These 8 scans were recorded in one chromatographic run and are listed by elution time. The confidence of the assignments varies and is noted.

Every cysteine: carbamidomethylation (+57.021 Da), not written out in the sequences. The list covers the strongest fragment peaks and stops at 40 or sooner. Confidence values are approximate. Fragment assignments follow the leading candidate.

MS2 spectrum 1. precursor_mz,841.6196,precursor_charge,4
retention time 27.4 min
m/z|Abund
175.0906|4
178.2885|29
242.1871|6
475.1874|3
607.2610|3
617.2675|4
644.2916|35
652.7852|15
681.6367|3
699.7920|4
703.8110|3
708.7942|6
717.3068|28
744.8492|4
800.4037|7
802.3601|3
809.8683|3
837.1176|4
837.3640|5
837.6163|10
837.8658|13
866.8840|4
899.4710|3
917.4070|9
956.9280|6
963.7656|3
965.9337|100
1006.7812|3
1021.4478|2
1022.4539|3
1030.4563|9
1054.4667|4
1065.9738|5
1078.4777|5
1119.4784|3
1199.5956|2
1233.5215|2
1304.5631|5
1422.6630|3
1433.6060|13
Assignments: y7 = 800.4037, y8 = 899.4710, y10 = 1199.5956, y13 2+ = 744.8492, y14 2+ = 802.3601, y15 2+ = 866.8840, y16 2+ = 917.4070, y17 2+ = 965.9337, y17 3+ = 644.2916, y18 2+ = 1030.4563, y19 2+ = 1065.9738, y25 3+ = 963.7656, y26 3+ = 1006.7812, y27 3+ = 1054.4667, b4 = 475.1874, b9 = 1119.4784, b10 = 1233.5215, b10 2+ = 617.2675, b11 = 1304.5631, b11 2+ = 652.7852, b12 = 1433.6060, b12 2+ = 717.3068, y17-H2O 2+ = 956.9280, y18-H2O 2+ = 1021.4478, b12-NH3 2+ = 708.7942, a2 = 175.0906, precursor-H2O 4+ = 837.1176, precursor-NH3 4+ = 837.3640, precursor-NH3 4+ 13C = 837.6163, precursor-NH3 4+ 13C2 = 837.8658
Top candidate: MAE[+14.0157]ENKWTDNAEPTEDSSDYHVTTSQHAR [low]; MAEE[+14.0157]NKWTDNAEPTEDSSDYHVTTSQHAR [low]
Neutral mass: 3362.449 Da

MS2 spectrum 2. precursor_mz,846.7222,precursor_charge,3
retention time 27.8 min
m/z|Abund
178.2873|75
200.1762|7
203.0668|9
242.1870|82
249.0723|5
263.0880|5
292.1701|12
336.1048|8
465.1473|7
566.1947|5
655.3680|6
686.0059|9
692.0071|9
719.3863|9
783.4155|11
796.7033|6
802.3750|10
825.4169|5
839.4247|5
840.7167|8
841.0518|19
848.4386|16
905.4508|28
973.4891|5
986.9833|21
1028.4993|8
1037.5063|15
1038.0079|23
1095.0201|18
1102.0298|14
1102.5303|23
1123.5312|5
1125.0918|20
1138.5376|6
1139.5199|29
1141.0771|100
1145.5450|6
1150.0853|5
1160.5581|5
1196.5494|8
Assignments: -
Top candidate: unassigned
Neutral mass: 2537.145 Da

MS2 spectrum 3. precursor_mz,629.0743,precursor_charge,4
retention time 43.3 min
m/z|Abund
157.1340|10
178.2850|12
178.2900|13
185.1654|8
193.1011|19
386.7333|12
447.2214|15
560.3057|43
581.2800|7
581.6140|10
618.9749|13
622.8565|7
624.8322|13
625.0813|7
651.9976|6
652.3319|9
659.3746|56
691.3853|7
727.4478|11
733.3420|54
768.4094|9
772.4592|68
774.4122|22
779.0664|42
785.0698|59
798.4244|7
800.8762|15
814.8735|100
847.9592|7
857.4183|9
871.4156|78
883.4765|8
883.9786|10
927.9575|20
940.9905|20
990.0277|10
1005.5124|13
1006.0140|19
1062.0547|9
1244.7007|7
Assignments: -
Top candidate: none found
Neutral mass: 2512.268 Da

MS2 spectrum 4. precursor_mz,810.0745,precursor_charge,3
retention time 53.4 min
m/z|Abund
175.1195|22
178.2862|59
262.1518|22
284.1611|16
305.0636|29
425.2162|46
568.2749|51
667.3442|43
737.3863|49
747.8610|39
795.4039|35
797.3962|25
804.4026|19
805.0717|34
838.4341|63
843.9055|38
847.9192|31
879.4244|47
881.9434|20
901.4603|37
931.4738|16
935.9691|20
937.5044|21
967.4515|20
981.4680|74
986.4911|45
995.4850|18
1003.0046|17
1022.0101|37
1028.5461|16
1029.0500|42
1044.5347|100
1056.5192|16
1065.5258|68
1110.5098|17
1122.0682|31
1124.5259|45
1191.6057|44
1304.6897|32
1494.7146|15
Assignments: y1 = 175.1195, y2 = 262.1518, y3 = 425.2162, y4 = 568.2749, y5 = 667.3442, y6 = 795.4039, y8 = 981.4680, y9 = 1124.5259, b11 = 1044.5347, b12 = 1191.6057, b13 = 1304.6897, b3-NH3 = 284.1611, precursor-NH3 3+ = 804.4026
Top candidate: KATIVNAGSSDFLE[+14.0157]GEQVE[+14.0157]YSR [very low]; KATIVNAGSSDFLEGE[+14.0157]QVE[+14.0157]YSR [very low]
Neutral mass: 2427.202 Da

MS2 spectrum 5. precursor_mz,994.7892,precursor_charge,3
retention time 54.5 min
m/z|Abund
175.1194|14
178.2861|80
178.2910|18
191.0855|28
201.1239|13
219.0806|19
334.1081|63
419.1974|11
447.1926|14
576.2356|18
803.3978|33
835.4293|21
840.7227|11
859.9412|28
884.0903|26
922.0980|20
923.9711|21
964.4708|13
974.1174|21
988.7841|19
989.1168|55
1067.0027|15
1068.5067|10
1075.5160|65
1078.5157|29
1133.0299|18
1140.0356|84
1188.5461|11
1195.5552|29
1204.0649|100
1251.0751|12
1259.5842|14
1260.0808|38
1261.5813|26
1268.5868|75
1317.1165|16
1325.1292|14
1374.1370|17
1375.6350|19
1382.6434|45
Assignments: y1 = 175.1194, y7 = 835.4293, y8 = 964.4708, y9 = 1078.5157, y13 2+ = 803.3978, y14 2+ = 859.9412, y15 2+ = 923.9711, y17 2+ = 1075.5160, y18 2+ = 1140.0356, y19 2+ = 1204.0649, y20 2+ = 1268.5868, y21 2+ = 1325.1292, y22 2+ = 1382.6434, y22 3+ = 922.0980, b2 = 219.0806, b3 = 334.1081, b4 = 447.1926, b5 = 576.2356, y17-NH3 2+ = 1067.0027, y19-NH3 2+ = 1195.5552, y20-H2O 2+ = 1259.5842, y20-NH3 2+ = 1260.0808, y22-NH3 2+ = 1374.1370, a2 = 191.0855, a4 = 419.1974, precursor-H2O 3+ = 988.7841, precursor-NH3 3+ = 989.1168
Top candidate: SMDLEQECE[+14.0157]QLREELNETNSETKR [low]; SMDLEQE[+14.0157]CEQLREELNETNSETKR [very low]
Neutral mass: 2981.346 Da

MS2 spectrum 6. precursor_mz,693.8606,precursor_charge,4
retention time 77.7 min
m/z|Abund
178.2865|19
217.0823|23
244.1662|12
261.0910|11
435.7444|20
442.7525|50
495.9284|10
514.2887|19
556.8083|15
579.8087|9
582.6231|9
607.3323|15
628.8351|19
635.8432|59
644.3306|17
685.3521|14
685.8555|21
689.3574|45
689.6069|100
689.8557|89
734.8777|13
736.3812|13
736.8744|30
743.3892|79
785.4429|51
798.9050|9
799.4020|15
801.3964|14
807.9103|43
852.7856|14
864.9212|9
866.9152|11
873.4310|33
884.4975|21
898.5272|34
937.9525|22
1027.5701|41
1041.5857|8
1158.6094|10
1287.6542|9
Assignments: y7 = 884.4975, y7 2+ = 442.7525, y9 2+ = 556.8083, y10 2+ = 607.3323, y11 2+ = 635.8432, y13 2+ = 743.3892, y13 3+ = 495.9284, y14 2+ = 807.9103, y15 2+ = 873.4310, y15 3+ = 582.6231, y16 2+ = 937.9525, y22 3+ = 852.7856, b2 = 217.0823, b7 = 785.4429, b8 = 898.5272, b9 = 1027.5701, b9 2+ = 514.2887, b10 = 1158.6094, b10 2+ = 579.8087, b11 = 1287.6542, b11 2+ = 644.3306, y13-NH3 2+ = 734.8777, y14-H2O 2+ = 798.9050, y14-NH3 2+ = 799.4020, y15-NH3 2+ = 864.9212, b12-H2O 2+ = 685.8555, precursor-H2O 4+ = 689.3574, precursor-NH3 4+ = 689.6069, int(EM) = 261.0910, precursor-NH3 4+ 13C = 689.8557
Top candidate: TDLDKLVIEMETNGTIDPEE[+14.0157]AIRR [very low]; TDLDKLVIEMETNGTIDPE[+14.0157]EAIRR [very low]; TDLDKLVIEMETNGTIDPEEAIR[+14.0157]R [very low]
Neutral mass: 2771.413 Da

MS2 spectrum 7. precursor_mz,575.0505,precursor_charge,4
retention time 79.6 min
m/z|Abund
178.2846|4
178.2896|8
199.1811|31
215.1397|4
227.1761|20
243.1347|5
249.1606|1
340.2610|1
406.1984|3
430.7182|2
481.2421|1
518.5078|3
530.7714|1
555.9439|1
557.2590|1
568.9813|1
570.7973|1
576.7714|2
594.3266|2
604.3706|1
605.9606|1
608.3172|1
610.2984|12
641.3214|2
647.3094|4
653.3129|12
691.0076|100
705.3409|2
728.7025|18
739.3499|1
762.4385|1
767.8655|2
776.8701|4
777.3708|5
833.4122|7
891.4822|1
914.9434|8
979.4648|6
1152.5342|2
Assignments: y3 = 481.2421, y4 = 594.3266, y6 2+ = 430.7182, y8 = 1152.5342, y8 2+ = 576.7714, y10 2+ = 705.3409, y11 2+ = 776.8701, y12 2+ = 833.4122, y12 3+ = 555.9439, y13 2+ = 914.9434, y13 3+ = 610.2984, y14 2+ = 979.4648, y14 3+ = 653.3129, y15 3+ = 691.0076, y15 4+ = 518.5078, y16 3+ = 728.7025, b2 = 227.1761, b3 = 340.2610, y11-H2O 2+ = 767.8655, a2 = 199.1811, precursor-NH3 4+ = 570.7973, int(LE-CO) = 215.1397, int(LE) = 243.1347, int(LEY) = 406.1984, y11 2+ 13C = 777.3708
Top candidate: LLLEYLE[+14.0157]EKYEEHLYE[+14.0157]R [moderate]; LLLEYLEE[+14.0157]KYEEHLYE[+14.0157]R [very low]
Neutral mass: 2296.173 Da

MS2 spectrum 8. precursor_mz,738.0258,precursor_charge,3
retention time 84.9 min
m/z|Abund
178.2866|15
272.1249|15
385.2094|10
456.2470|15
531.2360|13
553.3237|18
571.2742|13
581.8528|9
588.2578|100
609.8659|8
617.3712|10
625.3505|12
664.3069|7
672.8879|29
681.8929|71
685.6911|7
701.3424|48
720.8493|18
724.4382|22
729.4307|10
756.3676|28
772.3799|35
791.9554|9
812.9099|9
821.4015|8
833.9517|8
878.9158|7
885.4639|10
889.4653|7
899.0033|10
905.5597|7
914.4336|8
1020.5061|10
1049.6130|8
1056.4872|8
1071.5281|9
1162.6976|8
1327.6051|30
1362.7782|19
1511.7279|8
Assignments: y4 = 531.2360, y5 = 588.2578, y6 = 701.3424, y7 = 772.3799, y8 = 885.4639, y10 = 1071.5281, y16 2+ = 821.4015, y17 2+ = 878.9158, y18 2+ = 914.4336, y20 2+ = 1020.5061, b3 = 272.1249, b4 = 385.2094, b5 = 456.2470, b6 = 571.2742, b14 = 1327.6051, b16 = 1511.7279
Top candidate: GDVLADGPSTDLGELALGQN[-17.0265]MR [low]; GDVLADGPSTDLGELALGQ[-17.0265]NMR [very low]
Neutral mass: 2211.056 Da

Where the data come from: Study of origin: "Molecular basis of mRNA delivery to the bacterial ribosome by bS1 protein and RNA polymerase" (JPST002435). The material is from Escherichia coli. Recorded for this sample: fraction: peptide SEC fraction 8. The enzyme used for digestion was trypsin. Fragmentation: HCD; instrument: Orbitrap Fusion Lumos.